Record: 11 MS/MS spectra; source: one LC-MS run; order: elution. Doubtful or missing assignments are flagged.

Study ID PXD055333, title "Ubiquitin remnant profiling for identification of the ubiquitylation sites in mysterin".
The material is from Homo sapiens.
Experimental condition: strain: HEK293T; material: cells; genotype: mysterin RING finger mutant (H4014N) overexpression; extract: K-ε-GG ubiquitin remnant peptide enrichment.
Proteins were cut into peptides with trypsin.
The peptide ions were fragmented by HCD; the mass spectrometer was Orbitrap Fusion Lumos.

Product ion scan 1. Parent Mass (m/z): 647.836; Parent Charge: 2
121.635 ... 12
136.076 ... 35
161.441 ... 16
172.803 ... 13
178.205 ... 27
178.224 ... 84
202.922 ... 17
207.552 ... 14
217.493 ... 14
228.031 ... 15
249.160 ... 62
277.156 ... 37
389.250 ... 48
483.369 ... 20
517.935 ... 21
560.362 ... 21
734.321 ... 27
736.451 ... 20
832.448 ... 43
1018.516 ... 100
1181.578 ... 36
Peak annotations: 389.250 (y2+ +K(gg)K), 832.448 (y7+), 1018.516 (y9+ +GE), 1181.578 (y10+ +Y), 277.156 (b2+ +IY), 249.160 (a2+), 136.076 (immonium Y)
Leading candidate: IYGESADAVK(gg)K 0.70; alternatively IYGESADAVKK(gg) 0.15
The doubt is over which residue is modified.

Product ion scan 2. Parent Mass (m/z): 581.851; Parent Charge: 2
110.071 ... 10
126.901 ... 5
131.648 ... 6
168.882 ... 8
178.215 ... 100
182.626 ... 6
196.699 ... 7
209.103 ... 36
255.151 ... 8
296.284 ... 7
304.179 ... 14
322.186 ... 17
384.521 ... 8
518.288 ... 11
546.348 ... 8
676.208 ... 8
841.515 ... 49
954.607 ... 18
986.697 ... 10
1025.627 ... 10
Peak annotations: 518.288 (y3+ +K(gg)EK), 841.515 (y6+ +PII), 954.607 (y7+ +I), 1025.627 (y8+ +A), 209.103 (b2+ +HA), 322.186 (b3+ +I), 304.179 (b3-H2O+), 110.071 (immonium H)
Leading candidate: HAIPIIK(gg)EK 0.85; alternatively HAIPIIKEK(gg) 0.15
The doubt is over which residue is modified.
Monoisotopic mass: 1161.6870 Da

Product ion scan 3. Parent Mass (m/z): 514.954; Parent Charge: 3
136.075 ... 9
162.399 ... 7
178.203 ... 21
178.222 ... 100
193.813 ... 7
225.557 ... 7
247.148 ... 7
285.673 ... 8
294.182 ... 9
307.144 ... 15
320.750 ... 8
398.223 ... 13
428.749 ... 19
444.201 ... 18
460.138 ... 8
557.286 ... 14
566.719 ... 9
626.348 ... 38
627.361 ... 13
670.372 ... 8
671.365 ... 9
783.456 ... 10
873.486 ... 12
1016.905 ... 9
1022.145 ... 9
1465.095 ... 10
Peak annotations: 307.144 (y2+ +C(cam)K), 444.201 (y3+ +H), 557.286 (y4+ +I), 670.372 (y5+ +I), 783.456 (y6+ +L), 626.348 (y9++ +PEK(gg)), 873.486 (b6+), 136.075 (immonium Y)
Leading candidate: KYPEK(gg)LIIHC(cam)K 0.98
Monoisotopic mass: 1541.8388 Da

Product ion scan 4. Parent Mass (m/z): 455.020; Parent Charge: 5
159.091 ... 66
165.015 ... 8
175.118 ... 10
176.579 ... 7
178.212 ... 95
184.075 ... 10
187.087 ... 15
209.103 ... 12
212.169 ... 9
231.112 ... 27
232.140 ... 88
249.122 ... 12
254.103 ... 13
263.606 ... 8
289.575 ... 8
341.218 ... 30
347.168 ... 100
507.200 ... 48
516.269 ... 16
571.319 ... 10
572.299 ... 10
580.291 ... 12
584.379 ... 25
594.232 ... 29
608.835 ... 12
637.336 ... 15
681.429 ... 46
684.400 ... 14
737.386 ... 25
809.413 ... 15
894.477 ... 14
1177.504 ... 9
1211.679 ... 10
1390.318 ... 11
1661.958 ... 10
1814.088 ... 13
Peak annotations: 175.118 (y1+ +R), 232.140 (y2+ +G), 347.168 (y3+ +D), 507.200 (y4+ +C(cam)), 254.103 (y4++), 594.232 (y5+ +S), 580.291 (b5-H2O+), 737.386 (b13-H2O++), 249.122 (a2+), 209.103 (int(AH)), 159.091 (immonium W)
Leading candidate: EFLAHSAK(gg)VHSVAWSC(cam)DGR 0.90
Monoisotopic mass: 2270.0651 Da

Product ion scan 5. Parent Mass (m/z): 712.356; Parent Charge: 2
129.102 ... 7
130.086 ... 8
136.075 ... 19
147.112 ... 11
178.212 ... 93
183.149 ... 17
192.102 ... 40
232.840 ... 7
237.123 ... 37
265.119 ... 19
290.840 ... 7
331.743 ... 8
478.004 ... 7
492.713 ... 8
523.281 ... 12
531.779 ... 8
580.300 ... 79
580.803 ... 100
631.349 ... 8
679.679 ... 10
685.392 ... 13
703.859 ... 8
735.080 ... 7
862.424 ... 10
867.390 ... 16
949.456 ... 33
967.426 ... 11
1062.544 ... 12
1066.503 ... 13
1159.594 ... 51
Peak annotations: 147.112 (y1+ +K), 949.456 (y6+), 1062.544 (y7+ +L), 531.779 (y7++), 1159.594 (y8+ +P), 580.300 (y8++), 265.119 (b2+ +YT), 129.102 (y1-H2O+), 130.086 (y1-NH3+), 237.123 (a2+), 136.075 (immonium Y), 580.803 (y8++ isotope)
Leading candidate: YTPLK(gg)ENWMK 0.90
Monoisotopic mass: 1422.6966 Da

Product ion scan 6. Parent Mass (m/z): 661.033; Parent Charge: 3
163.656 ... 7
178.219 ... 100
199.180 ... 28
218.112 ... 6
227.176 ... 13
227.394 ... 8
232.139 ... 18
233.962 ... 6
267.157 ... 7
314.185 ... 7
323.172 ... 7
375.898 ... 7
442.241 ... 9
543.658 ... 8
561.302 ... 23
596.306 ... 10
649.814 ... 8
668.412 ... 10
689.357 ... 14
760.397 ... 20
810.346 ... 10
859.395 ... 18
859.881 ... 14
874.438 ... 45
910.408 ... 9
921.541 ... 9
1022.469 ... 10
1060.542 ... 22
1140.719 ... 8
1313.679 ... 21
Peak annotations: 232.139 (y2+ +GR), 561.302 (y5+ +TLD), 689.357 (y6+ +Q), 760.397 (y7+ +A), 874.438 (y8+ +N), 1060.542 (y10+ +SV), 1313.679 (y13+ +PGV), 227.176 (b2+ +LL), 668.412 (b5+ +AK(gg)Q), 921.541 (b8+ +PGV), 442.241 (y4-H2O+), 199.180 (a2+), 314.185 (int(AK(gg)))
Leading candidate: LLAK(gg)QPGVSVNAQTLDGR 0.90
Monoisotopic mass: 1980.0752 Da

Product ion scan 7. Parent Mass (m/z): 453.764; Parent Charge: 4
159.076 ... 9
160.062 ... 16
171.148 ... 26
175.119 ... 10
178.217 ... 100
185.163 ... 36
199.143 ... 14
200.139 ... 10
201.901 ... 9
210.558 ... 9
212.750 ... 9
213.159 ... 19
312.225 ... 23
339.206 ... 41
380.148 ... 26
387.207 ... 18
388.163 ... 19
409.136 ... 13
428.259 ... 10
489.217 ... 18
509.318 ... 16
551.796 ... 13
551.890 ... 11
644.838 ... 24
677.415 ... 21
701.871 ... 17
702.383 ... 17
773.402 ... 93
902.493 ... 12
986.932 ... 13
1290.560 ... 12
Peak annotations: 175.119 (y1+ +R), 773.402 (y5+), 387.207 (y5++), 644.838 (y9++), 213.159 (b2+ +LV), 312.225 (b3+ +V), 185.163 (a2+), 388.163 (int(LC(cam)N))
Leading candidate: LVVVLC(cam)NLKPQK(gg)MR 0.90
Monoisotopic mass: 1811.0274 Da

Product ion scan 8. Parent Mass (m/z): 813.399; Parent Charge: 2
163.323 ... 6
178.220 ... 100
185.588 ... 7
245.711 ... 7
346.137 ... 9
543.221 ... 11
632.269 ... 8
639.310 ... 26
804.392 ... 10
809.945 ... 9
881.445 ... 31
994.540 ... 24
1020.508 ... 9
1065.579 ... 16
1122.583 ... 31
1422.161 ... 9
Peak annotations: 639.310 (y5+), 881.445 (y6+ +K(gg)), 994.540 (y7+ +L), 1065.579 (y8+ +A), 1122.583 (y9+ +G), 346.137 (b3+ +(pyro)-QYA), 632.269 (b7+), 543.221 (b6-H2O+), 804.392 (precursor-H2O++)
Leading candidate: (pyro)-QYAGTGALK(gg)TDFTR 0.90
Monoisotopic mass: 1624.7845 Da

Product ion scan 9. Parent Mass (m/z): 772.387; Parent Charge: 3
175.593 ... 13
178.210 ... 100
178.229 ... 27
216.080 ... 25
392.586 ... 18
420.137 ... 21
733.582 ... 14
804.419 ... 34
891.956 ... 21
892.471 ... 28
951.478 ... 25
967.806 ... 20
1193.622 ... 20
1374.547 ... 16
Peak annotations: 804.419 (y7+), 951.478 (y8+ +F), 1193.622 (y9+ +K(gg)), 891.956 (y14++), 420.137 (b3+ +C(cam)MQ)
Leading candidate: C(cam)MQLTDFILK(gg)FPHSAHQK 0.90
Monoisotopic mass: 2314.1351 Da

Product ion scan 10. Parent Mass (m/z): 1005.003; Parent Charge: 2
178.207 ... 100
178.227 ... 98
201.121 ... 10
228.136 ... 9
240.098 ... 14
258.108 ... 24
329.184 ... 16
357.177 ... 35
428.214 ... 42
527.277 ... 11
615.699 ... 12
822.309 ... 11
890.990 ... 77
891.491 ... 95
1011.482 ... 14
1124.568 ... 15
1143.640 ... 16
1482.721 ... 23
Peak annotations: 1011.482 (y7+), 1124.568 (y8+ +I), 1482.721 (y12+), 258.108 (b3+ +(ac)-ASG), 357.177 (b4+ +V), 428.214 (b5+ +A), 527.277 (b6+ +V), 240.098 (b3-H2O+), 329.184 (a4+), 228.136 (int(GVA))
Leading candidate: (ac)-ASGVAVSDGVIK(gg)VFNDM(ox)K 0.85; alternatively other 0.15
Monoisotopic mass: 2007.9935 Da

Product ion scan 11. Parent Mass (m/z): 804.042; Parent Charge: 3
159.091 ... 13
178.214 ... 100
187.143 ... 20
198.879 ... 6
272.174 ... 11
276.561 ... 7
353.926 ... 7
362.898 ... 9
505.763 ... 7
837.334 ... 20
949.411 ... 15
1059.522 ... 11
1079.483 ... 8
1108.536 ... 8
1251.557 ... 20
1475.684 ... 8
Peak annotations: 837.334 (y7+), 1079.483 (y8+ +K(gg)), 1251.557 (y10+ +TA), 187.143 (a2+), 159.091 (immonium W)
Leading candidate: TLWIWEC(cam)GITAK(gg)GC(cam)GDLC(cam)R 0.60; alternatively other 0.40